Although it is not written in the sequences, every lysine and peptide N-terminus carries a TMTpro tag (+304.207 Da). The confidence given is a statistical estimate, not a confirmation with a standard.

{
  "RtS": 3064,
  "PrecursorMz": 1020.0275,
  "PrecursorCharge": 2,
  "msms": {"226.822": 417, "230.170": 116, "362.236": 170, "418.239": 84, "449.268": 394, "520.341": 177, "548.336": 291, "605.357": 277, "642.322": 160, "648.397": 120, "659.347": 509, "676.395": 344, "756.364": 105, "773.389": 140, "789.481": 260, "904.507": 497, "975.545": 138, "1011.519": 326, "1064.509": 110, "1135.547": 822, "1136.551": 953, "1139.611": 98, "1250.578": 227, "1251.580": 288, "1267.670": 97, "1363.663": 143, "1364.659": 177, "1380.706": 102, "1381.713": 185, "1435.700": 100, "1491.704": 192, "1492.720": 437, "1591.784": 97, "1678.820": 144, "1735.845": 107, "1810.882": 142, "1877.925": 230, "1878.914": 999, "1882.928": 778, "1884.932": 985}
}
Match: GSVGAIDAYQNPGSATAR
Probability correct: 0.99
Formula: C80[13C]7H140N24[15N]2O30 | Calculated mass: 2038.0404 Da | Precursor error: +0.0 ppm | Share of listed intensity explained: 57% | Cleavages seen: 11 of 17 | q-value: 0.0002 | Organism: Bdellovibrio bacteriovorus | Residues whose order the peaks leave open: Y9-Q10, P12-S14, A15-R18
Marked peaks: y(4) at 418.239 | y(7) at 659.347 | y(8) at 773.389 | y(10) at 1064.509 | y(11) at 1135.547 | y(12) at 1250.578 | y(13) at 1363.663 | b(1) at 362.236 | b(2) at 449.268 | b(3) at 548.336 | b(4) at 605.357 | b(5) at 676.395 | b(6) at 789.481 | b(7) at 904.507 | b(8) at 975.545 | b(11) at 1380.706 | y(7)-NH3 at 642.322 | y(8)-NH3 at 756.364 | a(3) at 520.341 | a(5) at 648.397 | prec-NH3++ at 1011.519 | y(11) 13C at 1136.551 | y(12) 13C at 1251.580 | y(13) 13C at 1364.659

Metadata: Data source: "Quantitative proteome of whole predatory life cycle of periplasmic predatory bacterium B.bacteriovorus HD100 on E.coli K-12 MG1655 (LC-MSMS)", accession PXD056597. Species of origin: Bdellovibrio bacteriovorus HD100. Sample details: strain: HD100 and K-12 MG1655; material: cell pellet; genotype: wild type; medium: Ca/HEPES buffer. enzyme=trypsin. Source instrument: Orbitrap Fusion Lumos.